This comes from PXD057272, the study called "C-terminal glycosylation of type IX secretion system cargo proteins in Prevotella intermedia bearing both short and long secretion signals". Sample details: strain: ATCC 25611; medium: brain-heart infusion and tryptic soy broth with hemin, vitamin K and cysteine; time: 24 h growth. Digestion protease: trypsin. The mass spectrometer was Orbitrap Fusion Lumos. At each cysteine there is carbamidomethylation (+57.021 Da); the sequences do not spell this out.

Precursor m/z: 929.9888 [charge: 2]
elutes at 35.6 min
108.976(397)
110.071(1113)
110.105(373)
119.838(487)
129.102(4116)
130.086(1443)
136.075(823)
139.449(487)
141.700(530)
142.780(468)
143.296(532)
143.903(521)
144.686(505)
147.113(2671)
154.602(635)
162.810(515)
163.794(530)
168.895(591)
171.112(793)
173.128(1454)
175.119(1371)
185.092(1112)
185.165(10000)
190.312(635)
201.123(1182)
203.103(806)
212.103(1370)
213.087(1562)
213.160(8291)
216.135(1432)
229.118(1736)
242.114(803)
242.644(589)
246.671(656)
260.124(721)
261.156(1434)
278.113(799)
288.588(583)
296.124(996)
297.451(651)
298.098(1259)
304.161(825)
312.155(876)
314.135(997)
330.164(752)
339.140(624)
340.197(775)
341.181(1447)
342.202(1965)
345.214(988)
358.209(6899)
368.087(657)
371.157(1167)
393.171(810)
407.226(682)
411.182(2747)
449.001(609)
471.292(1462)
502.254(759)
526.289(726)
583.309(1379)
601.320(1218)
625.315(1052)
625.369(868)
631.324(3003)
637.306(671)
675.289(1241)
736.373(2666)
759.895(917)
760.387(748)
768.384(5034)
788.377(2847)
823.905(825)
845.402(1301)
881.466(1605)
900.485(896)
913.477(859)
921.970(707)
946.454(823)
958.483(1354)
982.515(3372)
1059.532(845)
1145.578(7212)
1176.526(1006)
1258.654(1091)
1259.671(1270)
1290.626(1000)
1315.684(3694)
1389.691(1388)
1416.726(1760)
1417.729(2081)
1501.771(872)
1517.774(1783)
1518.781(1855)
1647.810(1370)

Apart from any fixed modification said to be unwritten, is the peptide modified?
No reportable modification.

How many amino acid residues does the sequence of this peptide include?
A total of 16 residues.

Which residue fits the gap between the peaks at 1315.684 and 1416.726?
Spacing 101.042 -> threonine (T), residue mass 101.048.

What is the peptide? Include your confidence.
IVETTGIYTLHCLPNK (0.99)

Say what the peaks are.
imm H = 110.071, y(1)-H2O = 129.102, y(1)-NH3 = 130.086, imm Y = 136.075, y(1) = 147.113, internal-GI = 171.112, internal-TT-H2O = 185.092, a(2) = 185.165, internal-VE-CO = 201.123, internal-TT = 203.103, internal-PN = 212.103, b(2) = 213.160, internal-VE = 229.118, internal-TTG-H2O = 242.114, internal-TTG = 260.124, y(2) = 261.156, internal-HC = 298.098, internal-VET-H2O = 312.155, internal-VET = 330.164, y(3)-H2O = 340.197, y(3)-NH3 = 341.181, b(3) = 342.202, y(3) = 358.209, internal-LHC = 411.182, y(4) = 471.292, b(5)-H2O = 526.289, b(6)-H2O = 583.309, b(6) = 601.320, y(5) = 631.324, y(6) = 768.384, y(14)++ = 823.905, y(7) = 881.466, y(8) = 982.515, y(9) = 1145.578, y(10) = 1258.654, y(11) = 1315.684, y(12) = 1416.726, y(12) 13C = 1417.729, b(13) = 1501.771, y(13) = 1517.774, y(13) 13C = 1518.781